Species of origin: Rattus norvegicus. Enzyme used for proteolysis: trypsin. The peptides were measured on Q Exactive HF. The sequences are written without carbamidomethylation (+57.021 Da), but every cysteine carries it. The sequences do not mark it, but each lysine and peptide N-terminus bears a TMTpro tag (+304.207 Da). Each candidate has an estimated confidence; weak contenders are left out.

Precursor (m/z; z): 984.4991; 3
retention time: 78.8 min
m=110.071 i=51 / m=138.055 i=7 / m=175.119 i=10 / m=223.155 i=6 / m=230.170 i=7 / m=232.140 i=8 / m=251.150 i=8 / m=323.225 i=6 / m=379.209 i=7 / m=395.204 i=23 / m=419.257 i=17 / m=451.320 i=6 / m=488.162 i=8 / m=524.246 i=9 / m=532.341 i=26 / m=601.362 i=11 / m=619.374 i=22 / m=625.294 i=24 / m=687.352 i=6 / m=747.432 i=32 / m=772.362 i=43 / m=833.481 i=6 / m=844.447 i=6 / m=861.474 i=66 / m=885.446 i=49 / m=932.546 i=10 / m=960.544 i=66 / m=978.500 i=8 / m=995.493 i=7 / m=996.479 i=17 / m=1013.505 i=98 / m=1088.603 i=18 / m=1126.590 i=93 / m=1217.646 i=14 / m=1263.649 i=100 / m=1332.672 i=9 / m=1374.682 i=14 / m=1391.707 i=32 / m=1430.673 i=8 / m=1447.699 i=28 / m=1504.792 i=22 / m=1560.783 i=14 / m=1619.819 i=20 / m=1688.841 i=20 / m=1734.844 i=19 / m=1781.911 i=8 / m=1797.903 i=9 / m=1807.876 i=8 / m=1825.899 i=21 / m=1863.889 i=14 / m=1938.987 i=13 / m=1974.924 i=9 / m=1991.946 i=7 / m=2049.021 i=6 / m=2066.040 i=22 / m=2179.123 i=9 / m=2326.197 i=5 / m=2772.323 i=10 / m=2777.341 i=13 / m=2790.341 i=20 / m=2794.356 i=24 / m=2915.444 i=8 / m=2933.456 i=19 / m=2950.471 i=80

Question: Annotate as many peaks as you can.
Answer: 110.071 immonium H, 175.119 y1, 223.155 internal HL-CO, 232.140 y2, 251.150 internal HL, 379.209 internal LQH, 395.204 y3, 419.257 b1, 488.162 internal QEDD, 524.246 y4, 532.341 b2, 601.362 b3-H2O, 619.374 b3, 625.294 y5, 687.352 y11-H2O²⁺, 747.432 b4, 772.362 y6, 833.481 a5, 844.447 b5-NH3, 861.474 b5, 885.446 y7, 932.546 a6, 960.544 b6, 978.500 precursor-H2O³⁺, 995.493 y8-H2O, 996.479 y16²⁺, 1013.505 y8, 1088.603 b7, 1126.590 y9, 1217.646 b8, 1263.649 y10, 1332.672 b9, 1374.682 y11-NH3, 1391.707 y11, 1430.673 b10-NH3, 1447.699 b10, 1504.792 y12, 1560.783 b11, 1619.819 y13, 1688.841 b12, 1734.844 y14, 1797.903 a13, 1807.876 b13-H2O, 1825.899 b13, 1863.889 y15, 1938.987 b14, 1974.924 y16-NH3, 1991.946 y16, 2049.021 b15-H2O

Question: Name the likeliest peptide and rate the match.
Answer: NLSQNVQEDDLQHLQLFTEYGR [99%]

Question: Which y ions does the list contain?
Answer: y1, y2, y3, y4, y5, y6, y7, y8, y9, y10, y11, y12, y13, y14, y15 and y16.

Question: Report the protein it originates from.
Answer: Atlastin-1 (Atl1, Q6PST4), residues 177 to 198; it is shared, with other genes numbering 1.